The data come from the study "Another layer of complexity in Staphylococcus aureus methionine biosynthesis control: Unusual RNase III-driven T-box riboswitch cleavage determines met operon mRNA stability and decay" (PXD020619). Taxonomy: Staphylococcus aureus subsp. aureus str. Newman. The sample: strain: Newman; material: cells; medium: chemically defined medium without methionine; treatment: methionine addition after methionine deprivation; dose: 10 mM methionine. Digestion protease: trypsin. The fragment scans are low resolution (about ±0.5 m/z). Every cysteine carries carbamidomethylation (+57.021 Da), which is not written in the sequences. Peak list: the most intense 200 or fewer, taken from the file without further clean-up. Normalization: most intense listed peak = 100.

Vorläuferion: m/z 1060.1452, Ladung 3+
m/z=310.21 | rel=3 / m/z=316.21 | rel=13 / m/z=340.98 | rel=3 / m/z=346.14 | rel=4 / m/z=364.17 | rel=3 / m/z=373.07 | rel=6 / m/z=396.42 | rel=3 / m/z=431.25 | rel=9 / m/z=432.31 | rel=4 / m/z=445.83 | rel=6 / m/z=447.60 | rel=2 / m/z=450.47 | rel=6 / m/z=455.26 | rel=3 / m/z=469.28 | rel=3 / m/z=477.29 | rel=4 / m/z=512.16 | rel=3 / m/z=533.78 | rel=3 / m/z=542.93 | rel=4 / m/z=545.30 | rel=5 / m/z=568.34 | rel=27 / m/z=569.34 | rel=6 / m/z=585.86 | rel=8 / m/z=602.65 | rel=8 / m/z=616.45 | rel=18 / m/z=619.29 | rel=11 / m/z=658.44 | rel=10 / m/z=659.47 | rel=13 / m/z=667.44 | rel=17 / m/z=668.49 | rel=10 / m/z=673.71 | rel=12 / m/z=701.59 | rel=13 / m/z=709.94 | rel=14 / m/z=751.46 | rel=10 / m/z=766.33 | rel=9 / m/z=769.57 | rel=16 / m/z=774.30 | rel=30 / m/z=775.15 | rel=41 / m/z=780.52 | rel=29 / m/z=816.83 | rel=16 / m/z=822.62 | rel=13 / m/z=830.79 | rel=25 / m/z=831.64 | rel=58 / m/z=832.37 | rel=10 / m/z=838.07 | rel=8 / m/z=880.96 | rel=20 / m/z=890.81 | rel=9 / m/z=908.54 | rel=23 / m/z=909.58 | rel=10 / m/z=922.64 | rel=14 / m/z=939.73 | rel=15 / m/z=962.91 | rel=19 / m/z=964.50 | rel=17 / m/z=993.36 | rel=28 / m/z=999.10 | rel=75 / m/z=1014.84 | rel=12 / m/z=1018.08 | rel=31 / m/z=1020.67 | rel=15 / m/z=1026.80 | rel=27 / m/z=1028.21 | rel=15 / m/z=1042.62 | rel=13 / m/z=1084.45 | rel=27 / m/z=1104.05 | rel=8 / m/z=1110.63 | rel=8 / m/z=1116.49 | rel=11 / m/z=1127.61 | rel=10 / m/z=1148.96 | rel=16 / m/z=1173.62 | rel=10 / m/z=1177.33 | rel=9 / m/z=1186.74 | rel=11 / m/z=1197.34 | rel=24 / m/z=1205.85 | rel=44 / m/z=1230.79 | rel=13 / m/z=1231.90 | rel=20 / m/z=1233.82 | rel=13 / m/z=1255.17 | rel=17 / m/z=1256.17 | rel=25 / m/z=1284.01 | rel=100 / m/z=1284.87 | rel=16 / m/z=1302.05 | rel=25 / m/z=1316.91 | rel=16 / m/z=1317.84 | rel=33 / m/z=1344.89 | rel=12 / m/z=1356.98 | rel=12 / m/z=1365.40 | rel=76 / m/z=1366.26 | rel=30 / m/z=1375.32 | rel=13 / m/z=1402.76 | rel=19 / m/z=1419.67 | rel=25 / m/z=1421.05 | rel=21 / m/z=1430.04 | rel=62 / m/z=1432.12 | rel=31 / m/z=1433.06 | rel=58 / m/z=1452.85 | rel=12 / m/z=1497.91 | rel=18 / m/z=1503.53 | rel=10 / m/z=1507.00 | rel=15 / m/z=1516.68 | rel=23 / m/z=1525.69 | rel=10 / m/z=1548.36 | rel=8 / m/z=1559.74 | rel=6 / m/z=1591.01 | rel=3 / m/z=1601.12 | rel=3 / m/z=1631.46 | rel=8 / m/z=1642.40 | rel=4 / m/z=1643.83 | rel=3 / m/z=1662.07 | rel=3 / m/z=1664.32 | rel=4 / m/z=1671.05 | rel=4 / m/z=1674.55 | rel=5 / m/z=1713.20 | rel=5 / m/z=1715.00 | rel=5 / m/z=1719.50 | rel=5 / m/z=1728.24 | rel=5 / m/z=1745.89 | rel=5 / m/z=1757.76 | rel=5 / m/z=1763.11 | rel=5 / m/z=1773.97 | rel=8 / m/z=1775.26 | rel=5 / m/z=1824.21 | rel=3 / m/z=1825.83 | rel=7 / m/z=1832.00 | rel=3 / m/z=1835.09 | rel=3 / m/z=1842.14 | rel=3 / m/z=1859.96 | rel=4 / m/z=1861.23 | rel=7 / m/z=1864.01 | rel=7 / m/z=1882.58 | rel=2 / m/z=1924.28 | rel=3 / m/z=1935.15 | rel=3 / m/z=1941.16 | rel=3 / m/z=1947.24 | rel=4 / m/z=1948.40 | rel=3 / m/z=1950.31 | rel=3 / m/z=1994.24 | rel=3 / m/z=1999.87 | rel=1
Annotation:
316.21  y(2)
431.25  y(3)
568.34  y(4)
667.44  y(5)
780.52  y(6)
908.54  y(7)
1186.74  y(9)
658.44  y(10)++
1559.74  y(12)
880.96  y(14)++
962.91  y(15)++
1026.80  y(16)++
1084.45  y(17)++
1148.96  y(18)++
766.33  y(18)+++
1205.85  y(19)++
1255.17  y(20)++
1284.01  y(21)++
1365.40  y(22)++
1430.04  y(23)++
450.47  b(4)
769.57  b(7)
1127.61  b(10)
709.94  b(12)++
1864.01  b(16)
1432.12  b(24)++
751.46  b(7)-H2O
1110.63  b(10)-NH3
999.10  y(24)+++ or b(25)+++
1497.91  y(24)++ or b(25)++
569.34  y(4) isotope
668.49  y(5) isotope
909.58  y(7) isotope
Best hit: ALK[Label:13C(6)15N(2)]EYGVNEDQYSNEDEMFQLVHDMR[Label:13C(6)15N(4)] (confident, 99%)
Modifications: a heavy SILAC label on K3 and a heavy SILAC label on R26
Molecular formula: C123[13C]12H202N30[15N]6O48S2
Calculated mass: 3177.4138 Da
Precursor mass error: -0.0 ppm
Share of listed intensity explained: 41%
Bond coverage: 19 of 25
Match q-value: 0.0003
Organism: Staphylococcus aureus
Neutral mass: 3177.414 Da